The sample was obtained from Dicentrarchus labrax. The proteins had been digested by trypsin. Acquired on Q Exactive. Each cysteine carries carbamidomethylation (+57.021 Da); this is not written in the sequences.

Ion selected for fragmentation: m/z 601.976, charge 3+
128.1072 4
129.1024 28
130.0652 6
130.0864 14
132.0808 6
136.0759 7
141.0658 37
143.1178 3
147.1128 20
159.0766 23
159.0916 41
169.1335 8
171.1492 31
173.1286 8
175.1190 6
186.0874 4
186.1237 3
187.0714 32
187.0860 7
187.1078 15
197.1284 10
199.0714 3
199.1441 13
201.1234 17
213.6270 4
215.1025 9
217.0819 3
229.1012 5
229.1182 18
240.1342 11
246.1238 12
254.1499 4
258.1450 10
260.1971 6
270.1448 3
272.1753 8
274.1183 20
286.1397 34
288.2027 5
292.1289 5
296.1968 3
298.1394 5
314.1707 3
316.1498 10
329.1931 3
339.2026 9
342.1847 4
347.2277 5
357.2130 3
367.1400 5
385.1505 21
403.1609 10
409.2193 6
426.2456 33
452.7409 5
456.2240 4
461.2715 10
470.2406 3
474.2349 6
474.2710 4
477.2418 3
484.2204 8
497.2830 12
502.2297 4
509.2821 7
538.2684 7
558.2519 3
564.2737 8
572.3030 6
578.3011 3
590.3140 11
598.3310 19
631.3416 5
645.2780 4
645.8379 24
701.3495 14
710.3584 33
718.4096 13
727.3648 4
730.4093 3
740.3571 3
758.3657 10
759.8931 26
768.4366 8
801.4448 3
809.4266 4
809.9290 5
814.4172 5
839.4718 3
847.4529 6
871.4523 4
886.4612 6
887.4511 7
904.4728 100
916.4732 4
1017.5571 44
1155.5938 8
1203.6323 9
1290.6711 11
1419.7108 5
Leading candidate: ADVVESWIGEKENSLK
Est. probability: 99%
Elemental formula: C79H126N20O28
Calculated mass: 1802.9050 Da
Intensity explained: 68%
Bonds covered: 14 of 15
Stretches of unproven order: A1-D2
Fragment assignments: 129.1024: y1-H2O | 130.0864: y1-NH3 | 147.1128: y1 | 159.0766: a2 | 159.0916: W immonium | 171.1492: int VV-CO | 173.1286: int SL-CO | 187.0714: b2 | 187.1078: int DV-CO | 199.0714: int ES-H2O | 199.1441: int VV | 201.1234: int SL | 215.1025: int DV | 217.0819: int ES | 229.1182: int VE | 246.1238: int SW-CO | 258.1450: a3 | 260.1971: y2 | 274.1183: int SW | 286.1397: b3 | 298.1394: int VES-H2O | 314.1707: int DVV | 316.1498: int VES | 347.2277: y3 | 385.1505: int ESW-H2O | 403.1609: int ESW | 452.7409: y8²⁺ | 461.2715: y4 | 502.2297: int VESW | 509.2821: y9²⁺ | 572.3030: y5-H2O | 590.3140: y5 | 645.8379: y11²⁺ | 701.3495: y12-H2O²⁺ | 710.3584: y12²⁺ | 718.4096: y6 | 759.8931: y13²⁺ | 809.4266: y14²⁺ | 809.9290: y14²⁺ iso1 | 847.4529: y7 | 886.4612: y8-H2O | 887.4511: y8-NH3 | 904.4728: y8 | 1017.5571: y9 | 1203.6323: y10 | 1290.6711: y11 | 1419.7108: y12
Another precursor seems to contribute: QHNSGANSKPVVSFIAGLTAPPGR/4 at m/z 602.07, with 175.1190: y1 | 329.1931: y3 | 426.2456: y4 | 497.2830: y5 | 598.3310: y6 | 768.4366: y8 | 839.4718: y9